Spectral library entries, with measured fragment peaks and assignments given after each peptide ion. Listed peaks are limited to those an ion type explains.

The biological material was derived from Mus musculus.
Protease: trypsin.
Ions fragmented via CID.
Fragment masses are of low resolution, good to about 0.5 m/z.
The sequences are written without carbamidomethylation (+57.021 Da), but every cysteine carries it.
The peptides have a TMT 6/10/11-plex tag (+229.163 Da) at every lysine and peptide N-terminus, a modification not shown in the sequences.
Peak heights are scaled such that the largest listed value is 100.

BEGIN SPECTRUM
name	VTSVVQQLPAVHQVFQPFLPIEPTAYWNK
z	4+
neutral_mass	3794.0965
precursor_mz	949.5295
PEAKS
376.17	4 <y1>
473.23	2 <y2-17>
490.32	7 <y2>
491.26	2 <y2+i>
554.95	12 <y7^2>
619.13	5 <y8^2>
676.16	12 <y3>
677.19	3 <y3+i>
724.32	67 <y10^2>
839.24	10 <y4>
840.21	4 <y4+i>
903.00	11 <y13^2>
910.35	3 <y5>
931.92	15 <b15^2>
996.45	66 <b16^2>
1040.67	3 <y15^2>
1091.37	3 <y7-17>
1108.32	21 <y7>
1109.48	16 <y7+i>
1118.48	10 <b18^2>
1174.71	100 <b19^2>
1344.33	18 <b22^2>
1447.62	15 <y10>
1448.54	8 <y10+i>
END SPECTRUM
ID confidence: near certain

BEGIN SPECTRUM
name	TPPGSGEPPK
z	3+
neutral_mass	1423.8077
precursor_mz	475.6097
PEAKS
285.65	100 <y3^2>
419.07	8 <b7-18^2>
428.25	28 <b2 or b7^2>
473.09	4 <y2>
570.16	17 <y3>
571.24	3 <y3+i>
669.25	1 <b5>
726.27	1 <b6>
855.22	33 <b7>
856.29	9 <b7+i>
END SPECTRUM
ID confidence: near certain

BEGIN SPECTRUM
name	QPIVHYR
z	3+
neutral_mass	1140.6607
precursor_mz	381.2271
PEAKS
175.04	9 <y1>
228.13	18 <b2^2>
238.09	33 <y3^2>
284.68	29 <b3^2>
287.68	24 <y4^2>
338.06	34 <y2>
344.07	5 <y5^2>
358.14	78 <b1>
359.16	11 <b1+i>
375.20	20 <prec-18^3>
402.76	20 <b5^2>
455.22	7 <b2>
475.13	100 <y3>
476.07	16 <y3+i>
484.18	5 <b6^2>
568.33	64 <b3>
574.15	96 <y4>
575.17	17 <y4+i>
667.27	23 <b4>
668.40	3 <b4+i>
END SPECTRUM
ID confidence: near certain

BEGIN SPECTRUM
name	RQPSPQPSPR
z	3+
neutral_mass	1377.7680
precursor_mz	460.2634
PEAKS
175.10	13 <y1>
255.11	14 <y2-17>
257.68	13 <b2^2>
272.21	6 <y2>
341.29	23 <y6^2>
349.81	35 <b4^2>
386.13	10 <b1>
398.31	8 <b5^2>
454.43	56 <prec-18^3>
456.16	51 <y4>
457.24	3 <y4+i>
497.25	24 <y9^2 or b2-17>
545.21	10 <b8-18^2>
554.32	100 <b8^2>
602.67	15 <b9^2>
611.39	80 <b3>
612.49	30 <b3+i>
681.18	77 <y6>
682.27	16 <y6+i>
865.25	12 <y8>
866.22	4 <y8+i>
END SPECTRUM
ID confidence: near certain